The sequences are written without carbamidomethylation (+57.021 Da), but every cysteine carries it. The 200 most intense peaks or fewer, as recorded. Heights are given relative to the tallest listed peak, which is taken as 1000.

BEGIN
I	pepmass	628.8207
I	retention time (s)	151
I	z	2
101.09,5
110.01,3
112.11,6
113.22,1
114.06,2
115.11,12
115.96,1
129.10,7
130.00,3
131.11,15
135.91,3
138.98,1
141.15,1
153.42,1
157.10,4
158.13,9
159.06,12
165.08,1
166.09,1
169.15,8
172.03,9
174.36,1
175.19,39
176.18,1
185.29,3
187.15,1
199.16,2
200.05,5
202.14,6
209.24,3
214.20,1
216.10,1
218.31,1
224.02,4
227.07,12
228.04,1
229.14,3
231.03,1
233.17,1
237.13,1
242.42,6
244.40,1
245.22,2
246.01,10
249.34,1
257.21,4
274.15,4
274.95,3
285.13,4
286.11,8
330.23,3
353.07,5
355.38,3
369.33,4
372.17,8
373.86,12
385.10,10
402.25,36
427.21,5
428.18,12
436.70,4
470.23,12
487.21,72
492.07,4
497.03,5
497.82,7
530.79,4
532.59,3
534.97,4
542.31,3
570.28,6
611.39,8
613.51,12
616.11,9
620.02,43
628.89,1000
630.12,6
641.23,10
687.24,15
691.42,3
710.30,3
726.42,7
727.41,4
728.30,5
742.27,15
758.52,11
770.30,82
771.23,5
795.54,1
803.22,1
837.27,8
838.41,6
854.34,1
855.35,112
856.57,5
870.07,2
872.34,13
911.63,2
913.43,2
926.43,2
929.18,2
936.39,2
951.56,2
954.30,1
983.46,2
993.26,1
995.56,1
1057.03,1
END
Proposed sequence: SASRPAAEPSGAR
Assignment confidence: 0.99
Could also be: none
Mods: none | Explained intensity: 29% | Bonds covered: 6 of 12 | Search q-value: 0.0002
Matched peaks: {"855.35": "y9", "770.30": "b8", "487.21": "y5", "620.02": "p-H2O++", "175.19": "y1", "402.25": "b4", "742.27": "a8", "131.11": "a2", "687.24": "y7", "159.06": "b2", "428.18": "y9++", "470.23": "y5-NH3", "385.10": "b4-NH3", "641.23": "b7", "616.11": "y6", "286.11": "y3-NH3", "372.17": "y4-H2O", "837.27": "y9-H2O", "570.28": "b6", "771.23": "b8 isotope", "157.10": "y1-H2O", "285.13": "y3-H2O"}

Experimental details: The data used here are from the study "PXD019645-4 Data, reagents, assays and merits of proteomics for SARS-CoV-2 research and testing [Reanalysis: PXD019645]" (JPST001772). Digestion protease: trypsin. Instrument | Orbitrap Fusion Lumos. The fragment scans are low resolution (about ±0.5 m/z).